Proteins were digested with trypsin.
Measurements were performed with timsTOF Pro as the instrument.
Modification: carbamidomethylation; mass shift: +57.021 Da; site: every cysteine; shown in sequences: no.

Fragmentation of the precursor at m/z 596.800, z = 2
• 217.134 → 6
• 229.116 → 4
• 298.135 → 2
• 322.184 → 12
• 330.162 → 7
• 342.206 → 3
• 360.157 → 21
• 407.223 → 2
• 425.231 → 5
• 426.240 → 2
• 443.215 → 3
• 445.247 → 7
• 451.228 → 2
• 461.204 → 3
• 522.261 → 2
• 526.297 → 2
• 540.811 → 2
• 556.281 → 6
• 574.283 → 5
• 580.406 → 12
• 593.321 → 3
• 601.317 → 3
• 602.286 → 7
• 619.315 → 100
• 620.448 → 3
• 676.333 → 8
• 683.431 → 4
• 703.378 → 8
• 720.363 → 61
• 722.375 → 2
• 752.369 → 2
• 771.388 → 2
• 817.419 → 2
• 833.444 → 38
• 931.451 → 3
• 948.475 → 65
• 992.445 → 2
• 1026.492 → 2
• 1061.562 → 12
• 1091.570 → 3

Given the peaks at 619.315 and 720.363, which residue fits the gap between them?
They sit 101.048 apart, and that matches threonine (T) (residue mass 101.048).

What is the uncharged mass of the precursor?
Neutral mass = 2 × (m/z − 1.00728) = 1191.585 Da.

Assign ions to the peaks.
217.134 is a2 | 229.116 is int LD | 298.135 is int PAE | 322.184 is y2 | 330.162 is int DLT | 360.157 is b3 | 451.228 is y3 | 522.261 is y4 | 556.281 is b5-18 | 574.283 is b5 | 601.317 is y5-18 | 602.286 is y5-17 | 619.315 is y5 | 720.363 is y6 | 833.444 is y7 | 931.451 is y8-17 | 948.475 is y8 | 1061.562 is y9

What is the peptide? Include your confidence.
  MLDLTPAEFR (99%)

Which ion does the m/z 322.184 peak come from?
m/z 322.184 = y2; the last 2 residues (FR), charge 1+.

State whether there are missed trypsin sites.
No missed cleavages.

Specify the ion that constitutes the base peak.
m/z 619.315 is identified as y5, representing the last 5 residues (PAEFR), charge 1+.

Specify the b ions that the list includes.
b3 and b5.